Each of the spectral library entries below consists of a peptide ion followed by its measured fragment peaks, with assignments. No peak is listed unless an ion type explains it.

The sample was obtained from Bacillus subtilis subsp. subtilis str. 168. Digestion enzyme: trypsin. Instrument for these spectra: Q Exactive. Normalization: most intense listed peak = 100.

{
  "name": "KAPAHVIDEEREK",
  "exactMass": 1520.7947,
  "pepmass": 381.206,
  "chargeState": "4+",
  "peak_mz": [102.055,110.072,129.103,130.087,147.113,169.098,183.113,185.165,209.104,209.140,213.160,229.118,237.136,240.135,244.634,253.147,258.145,276.157,280.168,281.151,306.156,308.171,336.669,345.674,351.203,368.226,403.184,405.223,408.225,432.259,441.562,488.262,505.289,561.301,577.793,633.332,690.339,805.370,918.446,1017.524,1225.618],
  "i": [14,100,60,24,32,15,14,24,21,12,3,3,10,4,21,8,10,9,4,5,22,8,9,5,17,5,3,13,5,7,13,12,6,10,10,3,15,55,20,16,6],
  "label": ["immonium E","immonium H","y1-H2O","y1-NH3","y1","b5^3","b2-NH3","int(VI-CO)","int(AH)","int(HV-CO)","int(VI)","int(ID)","int(HV)","int(APA)","b5-NH3^2","b5^2","y2-H2O","y2","b3-NH3","y4^2","int(PAH)","int(AHV)","y5-H2O^2","y5^2","b4-NH3","b4","y6^2","int(PAHV)","b8-NH3^2","y3","y11^3","b5-NH3","b5","y4","y9^2","int(PAHVID)","y5","y6","y7","y8","y10"]
}
Conf.: 99%

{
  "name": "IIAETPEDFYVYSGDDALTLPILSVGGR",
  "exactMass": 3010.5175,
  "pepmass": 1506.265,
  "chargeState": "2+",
  "peak_mz": [175.119,185.129,199.181,201.087,213.087,227.103,227.176,231.097,232.141,284.125,289.162,298.213,302.135,314.172,342.130,388.231,399.262,415.220,427.257,443.175,475.264,489.199,500.309,510.293,528.306,588.349,652.262,701.431,751.331,781.461,798.485,869.429,911.571,998.483,1012.618,1016.494,1125.704,1179.556,1196.739,1278.628,1311.769,1426.794,1483.816,1570.847,1733.910,1832.987,1996.048,2484.225],
  "i": [5,3,12,6,2,4,13,2,4,5,23,8,13,4,20,9,3,7,5,4,25,9,3,4,6,15,11,2,11,2,100,2,18,3,20,4,9,4,11,2,9,4,14,26,34,6,3,3],
  "label": ["y1","int(IA)","a2","int(AE)","int(ET-H2O)","int(PE)","b2","int(ET)","y2","int(AET-H2O)","y3","b3","int(AET)","int(IAE)","int(PED)","y4","a4","int(IAET)","b4","int(TPED)","y5","int(PEDF)","a5","b5-H2O","b5","y6","int(PEDFY)","y7","int(PEDFYV)","y8-NH3","y8","b8","y9","b9-H2O","y10","b9","y11","b10","y12","b11","y13","y14","y15","y16","y17","y18","y19","y23"]
}
Conf.: 99%

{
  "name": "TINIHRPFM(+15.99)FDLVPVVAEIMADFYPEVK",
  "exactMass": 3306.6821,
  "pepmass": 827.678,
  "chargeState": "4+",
  "peak_mz": [102.056,104.053,120.081,129.103,130.087,136.076,143.118,147.113,171.113,187.144,197.129,199.108,201.087,215.139,217.138,227.103,228.134,245.133,246.181,296.197,300.154,318.111,326.171,329.183,334.139,341.218,367.234,472.277,496.277,561.320,635.340,735.427,782.411,897.437,968.473,1099.516,1212.600,1341.634,1388.680,1473.770,1501.765,1536.831,1572.835,1583.812,1600.833,1697.887,1768.951,1796.952,1896.025,1967.059,2096.101],
  "i": [6,4,10,2,3,5,2,6,5,3,16,2,11,3,3,9,12,2,11,12,5,3,8,2,2,2,5,45,9,3,10,3,8,15,23,19,6,2,12,3,34,2,6,2,100,13,2,49,18,14,24],
  "label": ["immonium E","immonium M","immonium F","y1-H2O","y1-NH3","immonium Y","int(VA-CO)","y1","int(VA)","a2","b2-H2O","int(PE-CO)","int(AE)","b2","int(IM-CO)","int(PE)","int(IN)","int(IM)","y2","int(VPV)","int(VAE)","int(MAD)","int(PEV)","b3","int(ADF)","int(INI)","int(PVVA)","y4","int(PVVAE)","b5-H2O","y5","b6","y6","y7","y8","y9","y10","y11","b11","a12","b12","b13-CH4SO","a13","b13-NH3","b13","b14","a15","b15","b16","b17","b18"]
}
Conf.: 99%